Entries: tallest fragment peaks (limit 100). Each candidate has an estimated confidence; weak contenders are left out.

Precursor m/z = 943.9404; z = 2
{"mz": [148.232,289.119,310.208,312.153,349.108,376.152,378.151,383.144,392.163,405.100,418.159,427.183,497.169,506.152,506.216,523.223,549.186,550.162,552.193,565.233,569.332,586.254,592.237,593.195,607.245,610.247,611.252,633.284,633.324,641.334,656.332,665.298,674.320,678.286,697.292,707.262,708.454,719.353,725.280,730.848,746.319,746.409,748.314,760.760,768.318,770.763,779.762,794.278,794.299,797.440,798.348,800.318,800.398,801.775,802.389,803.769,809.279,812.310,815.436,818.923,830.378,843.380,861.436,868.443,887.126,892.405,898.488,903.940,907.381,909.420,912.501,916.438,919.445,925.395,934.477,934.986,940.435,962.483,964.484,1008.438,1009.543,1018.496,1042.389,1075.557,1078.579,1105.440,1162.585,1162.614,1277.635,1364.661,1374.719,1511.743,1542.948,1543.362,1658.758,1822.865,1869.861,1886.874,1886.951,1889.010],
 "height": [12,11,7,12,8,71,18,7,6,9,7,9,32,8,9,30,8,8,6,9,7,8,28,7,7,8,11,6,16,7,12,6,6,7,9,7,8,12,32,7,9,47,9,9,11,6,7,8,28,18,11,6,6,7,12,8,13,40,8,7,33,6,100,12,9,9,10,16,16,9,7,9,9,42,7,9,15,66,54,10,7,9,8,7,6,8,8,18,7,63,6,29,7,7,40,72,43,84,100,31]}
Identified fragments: 633.324 [y5+], 746.409 [y6+ +L], 861.436 [y7+ +D], 962.483 [y8+ +T], 1075.557 [y9+ +I], 1162.614 [y10+ +S], 1277.635 [y11+ +D], 1364.661 [y12+ +S], 1511.743 [y13+ +F], 1658.758 [y14+ +M[Oxidation]], 376.152 [b3+ +DLM[Oxidation]], 523.223 [b4+ +F], 610.247 [b5+ +S], 725.280 [b6+ +D], 812.310 [b7+ +S], 925.395 [b8+ +I], 797.440 [y7-CH4SO+], 898.488 [y8-CH4SO+], 674.320 [y12-NH3++], 312.153 [b3-CH4SO+], 592.237 [b5-H2O+], 707.262 [b6-H2O+], 748.314 [b7-CH4SO+], 794.299 [b7-H2O+], 907.381 [b8-H2O+], 1008.438 [b9-H2O+], 1886.874 [precursor+], 497.169 [int M[Oxidation]FSD]
Top candidate: DLM[Oxidation]FSDSITDLM[Oxidation]ELPK
Confidence in the match: 99%
Formula: C81H131N17O30S2 | Precursor error: -1.4 ppm | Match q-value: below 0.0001 | Order taken from the database: D1-L2, M12-K16

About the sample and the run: The digestion used trypsin. The instrument in this experiment was timsTOF Pro.